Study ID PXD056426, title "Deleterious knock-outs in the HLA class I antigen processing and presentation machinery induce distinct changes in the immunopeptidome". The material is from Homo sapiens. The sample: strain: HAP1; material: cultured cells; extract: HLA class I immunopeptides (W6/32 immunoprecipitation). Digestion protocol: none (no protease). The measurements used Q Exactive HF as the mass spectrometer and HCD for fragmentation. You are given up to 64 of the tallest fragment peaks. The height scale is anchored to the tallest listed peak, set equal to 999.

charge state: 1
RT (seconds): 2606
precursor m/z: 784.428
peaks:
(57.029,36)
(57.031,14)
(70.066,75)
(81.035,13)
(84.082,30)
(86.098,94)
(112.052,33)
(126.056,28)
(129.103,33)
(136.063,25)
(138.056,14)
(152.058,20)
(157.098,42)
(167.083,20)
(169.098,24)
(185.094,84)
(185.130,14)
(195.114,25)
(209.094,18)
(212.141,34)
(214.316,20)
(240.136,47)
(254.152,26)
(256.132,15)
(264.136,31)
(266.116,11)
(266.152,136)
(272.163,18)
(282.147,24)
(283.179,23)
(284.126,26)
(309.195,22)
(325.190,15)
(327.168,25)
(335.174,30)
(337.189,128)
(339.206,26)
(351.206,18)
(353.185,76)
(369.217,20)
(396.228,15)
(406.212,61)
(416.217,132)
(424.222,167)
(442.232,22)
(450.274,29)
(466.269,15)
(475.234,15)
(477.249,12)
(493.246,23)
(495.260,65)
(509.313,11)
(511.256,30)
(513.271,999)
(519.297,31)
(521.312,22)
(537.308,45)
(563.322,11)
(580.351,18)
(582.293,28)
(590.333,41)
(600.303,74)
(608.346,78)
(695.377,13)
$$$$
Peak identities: [(416.217, "y5"), (513.271, "y6"), (600.303, "y7"), (185.130, "b2"), (272.163, "b3"), (369.217, "b4"), (466.269, "b5"), (537.308, "b6"), (608.346, "b7"), (695.377, "b8"), (495.260, "y6-18"), (582.293, "y7-18"), (351.206, "b4-18"), (519.297, "b6-18"), (590.333, "b7-18"), (509.313, "a6"), (580.351, "a7"), (157.098, "internal-SP-28"), (167.083, "internal-SP-18"), (169.098, "internal-PA"), (185.094, "internal-SP"), (195.114, "internal-PP"), (240.136, "internal-PAA"), (256.132, "internal-ASP"), (264.136, "internal-SPP-18"), (266.152, "internal-PPA"), (282.147, "internal-SPP"), (327.168, "internal-PAAS"), (337.189, "internal-PPAA"), (353.185, "internal-ASPP"), (424.222, "internal-PPAAS"), (70.066, "immonium P"), (86.098, "immonium L/I")]
Top hit: LASPPAASA
Reliability: 99%
Other possibilities: none in contention
PTMs: none; Theoretical neutral mass: 783.4127 Da; Matched intensity: 78%; Backbone bonds with an ion: 7 of 8; Species: Homo sapiens; Neutral mass: 783.421 Da